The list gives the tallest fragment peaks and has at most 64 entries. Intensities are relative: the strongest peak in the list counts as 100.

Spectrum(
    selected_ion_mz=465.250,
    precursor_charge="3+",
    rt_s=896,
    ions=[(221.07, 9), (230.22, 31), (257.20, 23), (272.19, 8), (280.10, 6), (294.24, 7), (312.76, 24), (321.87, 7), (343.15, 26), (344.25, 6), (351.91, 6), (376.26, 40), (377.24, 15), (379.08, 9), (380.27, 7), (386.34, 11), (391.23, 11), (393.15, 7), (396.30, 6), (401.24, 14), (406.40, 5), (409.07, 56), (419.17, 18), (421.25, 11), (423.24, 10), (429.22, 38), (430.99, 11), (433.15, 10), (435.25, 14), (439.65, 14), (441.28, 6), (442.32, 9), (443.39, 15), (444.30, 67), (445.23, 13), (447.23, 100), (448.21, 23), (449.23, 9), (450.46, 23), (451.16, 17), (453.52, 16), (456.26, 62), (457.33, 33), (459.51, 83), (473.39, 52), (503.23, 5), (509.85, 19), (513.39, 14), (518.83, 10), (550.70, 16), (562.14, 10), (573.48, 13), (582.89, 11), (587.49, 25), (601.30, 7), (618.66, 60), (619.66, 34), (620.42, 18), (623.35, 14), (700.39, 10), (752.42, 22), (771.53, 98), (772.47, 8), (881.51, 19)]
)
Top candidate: (+229.16)-YTEEEHK(+229.16)
Posterior probability: 0.98
Calculated monoisotopic mass: 1392.7291 Da; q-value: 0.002; Protein: GTPase IMAP family member 4 (GIMAP4, Q9NUV9); Residues: 126-132; Species: Homo sapiens
Explained peaks: {"y4": 771.53, "p-18^3": 459.51, "y1": 376.26, "b4": 752.42, "b6^2": 509.85, "b5": 881.51, "y5^2": 451.16, "y1 isotope": 377.24, "y2": 513.39, "b3": 623.35, "y4^2": 386.34, "y4 isotope": 772.47, "y3^2": 321.87, "b1": 393.15, "b5^2": 441.28}

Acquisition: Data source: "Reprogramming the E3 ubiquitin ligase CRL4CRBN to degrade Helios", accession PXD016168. Source species: Homo sapiens. Proteins were cut into peptides with trypsin. The mass spectrometer used was Orbitrap Fusion Lumos, with CID as the fragmentation method. Fragments were measured at unit resolution, so match them within 0.5 m/z.